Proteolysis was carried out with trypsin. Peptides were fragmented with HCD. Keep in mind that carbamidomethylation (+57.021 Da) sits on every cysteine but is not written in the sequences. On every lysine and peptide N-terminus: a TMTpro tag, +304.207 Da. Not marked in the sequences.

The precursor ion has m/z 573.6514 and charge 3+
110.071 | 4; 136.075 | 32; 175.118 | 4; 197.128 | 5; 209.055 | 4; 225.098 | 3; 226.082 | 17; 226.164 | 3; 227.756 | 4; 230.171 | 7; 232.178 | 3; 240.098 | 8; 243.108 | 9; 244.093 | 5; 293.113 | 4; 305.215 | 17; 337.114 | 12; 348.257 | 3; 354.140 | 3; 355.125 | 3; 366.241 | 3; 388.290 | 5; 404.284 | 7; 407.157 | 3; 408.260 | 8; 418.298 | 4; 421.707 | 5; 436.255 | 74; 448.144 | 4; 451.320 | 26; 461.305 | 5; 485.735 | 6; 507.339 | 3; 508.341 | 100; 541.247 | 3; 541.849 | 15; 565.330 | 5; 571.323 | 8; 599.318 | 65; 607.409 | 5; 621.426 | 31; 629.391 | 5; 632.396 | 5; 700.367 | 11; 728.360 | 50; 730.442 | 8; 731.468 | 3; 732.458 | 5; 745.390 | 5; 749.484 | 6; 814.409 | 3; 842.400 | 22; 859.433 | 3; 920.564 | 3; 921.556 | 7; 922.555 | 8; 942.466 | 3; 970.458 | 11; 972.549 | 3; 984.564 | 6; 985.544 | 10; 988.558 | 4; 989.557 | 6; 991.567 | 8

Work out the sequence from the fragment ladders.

The 3+ precursor at m/z 573.6514 corresponds to a neutral mass of 1717.932 Da.

Here is the y series, read from the C-terminus and starting from water plus a proton (19.018):
y1 451.320: +432.302 = K(+304.21)
y2 508.341: +57.021 = G
y3 621.426: +113.085 = L/I
y4 749.484: +128.058 = Q
Subtract the last y ion from the whole peptide (MH+): 969.46 = residues not identified by this step

b series, read from the N-terminus, beginning at a proton (1.007):
b1 436.255: +435.248 = M with the terminal +304.21
b2 599.318: +163.063 = Y
b3 728.360: +129.042 = E
b4 842.400: +114.040 = N
b5 970.458: +128.058 = Q

Assigned peptide MYENQQLGK, theoretical mass 1717.932 Da. The steps do not tell L from I, so the letters chosen there are not shown by the ladders.

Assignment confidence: very high, 99%
Matched peaks:
immonium Y 136.075
int EN-H2O 226.082
y_1²⁺ 226.164
int NQ 243.108
int EN 244.093
int YE 293.113
whole tag 305.215
int YEN 407.157
a_1 408.260
b_1 436.255
y_1 451.320
y_2 508.341
a_2 571.323
b_2 599.318
y_3 621.426
a_3 700.367
b_3 728.360
y_4-NH3 732.458
y_4 749.484
a_4 814.409
b_4 842.400
a_5 942.466
b_5 970.458